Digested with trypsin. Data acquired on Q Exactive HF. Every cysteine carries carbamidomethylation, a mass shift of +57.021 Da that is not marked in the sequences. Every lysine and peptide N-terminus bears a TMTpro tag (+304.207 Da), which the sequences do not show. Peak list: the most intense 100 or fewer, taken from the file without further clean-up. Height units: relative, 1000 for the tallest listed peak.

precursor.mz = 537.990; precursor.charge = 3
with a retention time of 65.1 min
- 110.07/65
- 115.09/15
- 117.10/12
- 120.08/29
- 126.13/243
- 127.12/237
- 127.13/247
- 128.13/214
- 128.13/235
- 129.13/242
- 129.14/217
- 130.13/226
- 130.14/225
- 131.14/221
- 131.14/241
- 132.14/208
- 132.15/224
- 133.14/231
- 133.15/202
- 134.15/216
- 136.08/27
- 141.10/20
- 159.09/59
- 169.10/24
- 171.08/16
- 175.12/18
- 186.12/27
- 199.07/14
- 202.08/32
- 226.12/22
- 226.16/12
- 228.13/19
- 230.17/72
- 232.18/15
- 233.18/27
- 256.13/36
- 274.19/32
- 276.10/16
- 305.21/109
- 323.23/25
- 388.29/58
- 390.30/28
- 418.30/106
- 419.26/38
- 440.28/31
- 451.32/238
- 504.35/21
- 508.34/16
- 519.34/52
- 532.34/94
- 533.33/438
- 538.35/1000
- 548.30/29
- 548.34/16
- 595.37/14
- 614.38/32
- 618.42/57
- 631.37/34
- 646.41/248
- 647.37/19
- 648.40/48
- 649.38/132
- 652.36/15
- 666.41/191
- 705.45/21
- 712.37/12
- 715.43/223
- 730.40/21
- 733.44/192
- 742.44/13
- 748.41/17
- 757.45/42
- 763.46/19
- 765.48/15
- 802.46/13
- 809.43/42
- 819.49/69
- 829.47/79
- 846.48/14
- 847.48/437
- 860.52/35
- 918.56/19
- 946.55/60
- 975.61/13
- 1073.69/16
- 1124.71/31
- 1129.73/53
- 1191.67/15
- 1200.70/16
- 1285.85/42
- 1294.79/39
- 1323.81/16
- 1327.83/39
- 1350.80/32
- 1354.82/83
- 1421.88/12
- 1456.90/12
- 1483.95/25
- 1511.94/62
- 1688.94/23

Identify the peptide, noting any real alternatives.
{"LDLSNVQSK": "secure, 99%"}

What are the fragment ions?
126.13 (reporter) | 127.12 (reporter) | 127.13 (reporter) | 128.13 (reporter) | 128.13 (reporter) | 129.13 (reporter) | 129.14 (reporter) | 130.13 (reporter) | 130.14 (reporter) | 131.14 (reporter) | 131.14 (reporter) | 132.14 (reporter) | 132.15 (reporter) | 133.14 (reporter) | 133.15 (reporter) | 134.15 (reporter) | 202.08 (SN internal) | 226.16 (y1++) | 228.13 (VQ internal) | 305.21 (intact tag) | 390.30 (a1) | 418.30 (b1) | 451.32 (y1) | 533.33 (b2) | 618.42 (a3) | 646.41 (b3) | 648.40 (y3-H2O) | 649.38 (y3-NH3) | 666.41 (y3) | 705.45 (a4) | 715.43 (b4-H2O) | 733.44 (b4) | 765.48 (y4) | 819.49 (a5) | 829.47 (b5-H2O) | 847.48 (b5) | 918.56 (a6) | 946.55 (b6)

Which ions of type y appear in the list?
y1, y3 and y4.